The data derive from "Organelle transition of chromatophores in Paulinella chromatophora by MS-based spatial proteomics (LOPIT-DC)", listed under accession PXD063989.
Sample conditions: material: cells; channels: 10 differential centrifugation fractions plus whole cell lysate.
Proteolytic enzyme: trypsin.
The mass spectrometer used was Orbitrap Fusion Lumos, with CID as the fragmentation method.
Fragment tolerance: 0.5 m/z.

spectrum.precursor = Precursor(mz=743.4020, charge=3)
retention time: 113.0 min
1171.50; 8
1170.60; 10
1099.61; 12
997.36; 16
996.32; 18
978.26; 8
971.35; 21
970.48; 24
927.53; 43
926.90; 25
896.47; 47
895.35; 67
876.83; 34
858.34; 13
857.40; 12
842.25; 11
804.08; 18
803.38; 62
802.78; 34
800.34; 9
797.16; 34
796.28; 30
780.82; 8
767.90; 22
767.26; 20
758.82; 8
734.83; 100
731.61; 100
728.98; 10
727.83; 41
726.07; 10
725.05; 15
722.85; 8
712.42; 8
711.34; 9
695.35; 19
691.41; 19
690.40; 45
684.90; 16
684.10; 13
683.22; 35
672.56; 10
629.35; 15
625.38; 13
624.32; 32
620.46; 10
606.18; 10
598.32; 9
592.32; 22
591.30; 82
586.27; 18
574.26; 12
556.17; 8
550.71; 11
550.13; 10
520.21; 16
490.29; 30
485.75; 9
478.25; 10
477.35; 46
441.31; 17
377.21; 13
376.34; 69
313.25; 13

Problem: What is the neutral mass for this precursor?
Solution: Neutral mass = 3 × (m/z − 1.00728) = 2227.184 Da.

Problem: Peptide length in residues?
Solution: 16 residues.

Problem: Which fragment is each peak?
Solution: y1 +K(tmt) = 376.34, y2 +T = 477.35, y3 +F = 624.32, y4 +A = 695.35, y5 +M(ox) = 842.25, b6 = 857.40, b7 +I = 970.48, b8 +E = 1099.61, b8++ = 550.71, b9 +A = 1170.60, b9++ = 586.27, b10++ +S = 629.35, b12++ +EM(ox) = 767.26, b13++ +A = 803.38, b14++ +F = 876.83, y8-H2O++ = 556.17, b11-H2O++ = 684.90, b15++ or y15-H2O++ = 926.90, y1 M+1 = 377.21, y2 M+1 = 478.25, y3 M+1 = 625.38, b9 M+1 = 1171.50

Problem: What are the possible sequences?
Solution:
#1 (tmt)-QASDLLIEASEM(ox)AFTK(tmt) - 99%

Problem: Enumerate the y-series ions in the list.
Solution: y1, y2, y3, y4 and y5.

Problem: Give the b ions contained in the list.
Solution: b6, b7, b8, b9, b10, b12, b13 and b14.